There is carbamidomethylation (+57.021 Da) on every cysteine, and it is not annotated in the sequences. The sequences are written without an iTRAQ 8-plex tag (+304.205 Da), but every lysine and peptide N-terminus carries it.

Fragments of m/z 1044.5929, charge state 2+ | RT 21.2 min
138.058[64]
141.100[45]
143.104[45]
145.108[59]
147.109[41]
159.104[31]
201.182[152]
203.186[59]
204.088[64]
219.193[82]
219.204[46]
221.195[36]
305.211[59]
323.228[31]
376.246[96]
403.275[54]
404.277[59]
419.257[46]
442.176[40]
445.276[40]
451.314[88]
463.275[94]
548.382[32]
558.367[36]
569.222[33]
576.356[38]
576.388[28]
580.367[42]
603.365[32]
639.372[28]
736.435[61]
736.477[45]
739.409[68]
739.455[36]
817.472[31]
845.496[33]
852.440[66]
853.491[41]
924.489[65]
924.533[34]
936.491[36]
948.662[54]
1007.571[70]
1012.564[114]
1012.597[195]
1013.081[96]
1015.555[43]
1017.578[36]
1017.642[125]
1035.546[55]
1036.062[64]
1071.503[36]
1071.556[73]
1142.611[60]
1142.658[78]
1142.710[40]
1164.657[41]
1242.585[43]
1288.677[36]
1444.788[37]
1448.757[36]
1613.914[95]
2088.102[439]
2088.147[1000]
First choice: ASIYNAM(ox)PLAGVEK [probable, 90%]
Mods: oxidation on M7 | Chemical formula: C79[13C]14H154N22[15N]2O27S | Precursor error: +8.0 ppm | Explained intensity: 38% | Bond coverage: 8 of 13 | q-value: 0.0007 | Residues the ladder does not order: Y4-A6, P8-A10, G11-V12
Identified fragments: 451.314 (y(1)) | 580.367 (y(2)) | 736.435 (y(4)) | 1017.642 (y(7)) | 1164.657 (y(8)) | 376.246 (b(1)) | 463.275 (b(2)) | 576.356 (b(3)) | 924.489 (b(6)) | 1071.556 (b(7)) | 445.276 (b(2)-18) | 1036.062 (parent-17^2+) | 2088.147 (parent) | 305.211 (cleaved tag)

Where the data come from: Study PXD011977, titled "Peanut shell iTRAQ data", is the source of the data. Sample: Arachis hypogaea. Sample details: run type: fraction series; material: shell; extract: high-pH reversed-phase peptide fraction; itraq channels: mixed treatment conditions. Peptides were generated by digestion with trypsin. Instrument used: TripleTOF 5600.